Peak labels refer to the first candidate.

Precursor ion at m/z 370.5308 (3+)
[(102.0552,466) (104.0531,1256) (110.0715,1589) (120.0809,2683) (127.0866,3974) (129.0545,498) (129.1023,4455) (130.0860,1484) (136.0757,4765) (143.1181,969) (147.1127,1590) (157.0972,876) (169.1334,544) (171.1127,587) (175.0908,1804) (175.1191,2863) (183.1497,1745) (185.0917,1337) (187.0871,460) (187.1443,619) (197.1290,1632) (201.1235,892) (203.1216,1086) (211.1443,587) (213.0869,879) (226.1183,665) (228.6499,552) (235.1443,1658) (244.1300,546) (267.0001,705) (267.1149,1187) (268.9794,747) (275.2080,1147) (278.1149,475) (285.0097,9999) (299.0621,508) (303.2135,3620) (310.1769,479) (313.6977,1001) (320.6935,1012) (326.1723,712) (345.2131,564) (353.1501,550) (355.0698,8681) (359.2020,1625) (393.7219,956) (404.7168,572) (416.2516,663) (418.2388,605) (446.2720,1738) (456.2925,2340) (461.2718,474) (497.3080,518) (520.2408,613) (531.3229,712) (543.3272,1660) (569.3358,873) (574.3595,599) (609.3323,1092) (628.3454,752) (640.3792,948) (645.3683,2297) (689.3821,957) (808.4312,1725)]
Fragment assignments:
136.0757: Y immonium
303.2135: y_2
175.1191: y_1
645.3683: y_5
175.0908: a_2
808.4312: y_6
104.0531: M immonium
628.3454: y_5-NH3
531.3229: y_4
418.2388: y_3
404.7168: y_6++
Sequences that fit:
- AMVYNIDKR 99%
Modifications: none
Theoretical neutral mass: 1108.5699 Da
Precursor mass error: +0.6 ppm
Cleavages seen: 6 of 8
Source protein: Uncharacterized protein (DPMN_021189, A0A9D4NKB2)
Order not shown by the fragments: A1-V3

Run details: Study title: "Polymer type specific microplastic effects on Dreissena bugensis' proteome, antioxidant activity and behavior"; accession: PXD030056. The sample was sourced from Dreissena rostriformis bugensis. Recorded for this sample: material: digestive gland. Cleavage enzyme: trypsin. Instrument: Q Exactive HF-X.